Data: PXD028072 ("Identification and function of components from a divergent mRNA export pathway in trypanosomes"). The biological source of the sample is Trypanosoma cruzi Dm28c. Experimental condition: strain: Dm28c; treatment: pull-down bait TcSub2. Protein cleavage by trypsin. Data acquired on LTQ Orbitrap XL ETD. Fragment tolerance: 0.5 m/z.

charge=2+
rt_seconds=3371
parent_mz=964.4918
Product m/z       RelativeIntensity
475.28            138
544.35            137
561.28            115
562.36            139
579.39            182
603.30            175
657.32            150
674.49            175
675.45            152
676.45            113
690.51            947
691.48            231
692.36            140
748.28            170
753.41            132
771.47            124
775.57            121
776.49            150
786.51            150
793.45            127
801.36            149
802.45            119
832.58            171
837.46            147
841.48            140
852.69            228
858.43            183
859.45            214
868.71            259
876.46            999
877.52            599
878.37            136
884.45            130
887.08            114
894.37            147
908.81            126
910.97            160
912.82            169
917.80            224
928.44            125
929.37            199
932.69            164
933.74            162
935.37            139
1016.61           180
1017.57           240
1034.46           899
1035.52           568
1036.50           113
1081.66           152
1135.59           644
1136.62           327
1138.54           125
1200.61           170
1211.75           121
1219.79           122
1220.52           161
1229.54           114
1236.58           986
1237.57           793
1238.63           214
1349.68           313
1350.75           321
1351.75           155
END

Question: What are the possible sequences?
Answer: TLSNYLTTSAWSQQSLK, almost certain

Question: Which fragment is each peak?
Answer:
| m/z | ion |
|---|---|
| 475.28 | y4 |
| 603.30 | y5 |
| 690.51 | y6 |
| 876.46 | y7 |
| 1034.46 | y9 |
| 1135.59 | y10 |
| 1236.58 | y11 |
| 1349.68 | y12 |
| 579.39 | b5 |
| 793.45 | b7 |
| 894.37 | b8 |
| 858.43 | y7-H2O |
| 859.45 | y7-NH3 |
| 561.28 | b5-H2O |
| 562.36 | b5-NH3 |
| 674.49 | b6-H2O |
| 776.49 | b7-NH3 |
| 1220.52 | b11-H2O |
| 691.48 | y6 M+1 |
| 877.52 | y7 M+1 |
| 1035.52 | y9 M+1 |
| 1136.62 | y10 M+1 |
| 1237.57 | y11 M+1 |
| 1350.75 | y12 M+1 |